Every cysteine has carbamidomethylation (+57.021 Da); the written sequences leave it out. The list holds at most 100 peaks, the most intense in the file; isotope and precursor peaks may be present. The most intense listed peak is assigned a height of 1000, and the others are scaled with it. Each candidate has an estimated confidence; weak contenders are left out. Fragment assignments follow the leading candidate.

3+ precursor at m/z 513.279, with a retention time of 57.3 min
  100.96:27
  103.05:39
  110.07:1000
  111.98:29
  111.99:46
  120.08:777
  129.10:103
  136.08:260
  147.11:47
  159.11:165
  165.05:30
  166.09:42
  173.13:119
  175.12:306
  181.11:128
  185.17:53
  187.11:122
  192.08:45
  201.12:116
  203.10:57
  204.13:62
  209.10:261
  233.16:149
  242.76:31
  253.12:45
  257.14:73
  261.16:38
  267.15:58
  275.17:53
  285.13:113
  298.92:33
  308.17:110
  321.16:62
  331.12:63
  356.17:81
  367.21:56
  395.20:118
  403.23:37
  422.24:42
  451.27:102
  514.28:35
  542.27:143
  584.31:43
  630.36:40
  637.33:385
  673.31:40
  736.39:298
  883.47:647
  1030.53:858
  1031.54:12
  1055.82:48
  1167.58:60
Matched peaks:
110.07: immonium H
120.08: immonium F
136.08: immonium Y
159.11: internal SV-CO
173.13: a2
175.12: y1
181.11: internal AH-CO
187.11: internal SV
201.12: b2
209.10: internal AH
257.14: internal HF-CO
285.13: internal HF
308.17: internal VAH
321.16: y2-NH3
356.17: internal AHF
395.20: internal SVAH
451.27: y3
584.31: y9++
637.33: y5
736.39: y6
883.47: y7
1030.53: y8
1031.54: y8 isotope
1167.58: y9
Candidate sequences:
#1 ISVAHFFVGEIYR	0.99
Mods: none; Chemical formula: C74H108N18O18; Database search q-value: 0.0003; Protein: TPR protein (TPE_2373, S5ZQB9); Protein positions: 141-153; Precursor neutral mass: 1536.815 Da; Order taken from the database: I1-S2, V3-A4, G9-E10, I11-Y12

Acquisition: Sample details: organism: Treponema pedis; material: cell pellet. The proteins had been digested by trypsin. MS/MS acquired on Q Exactive.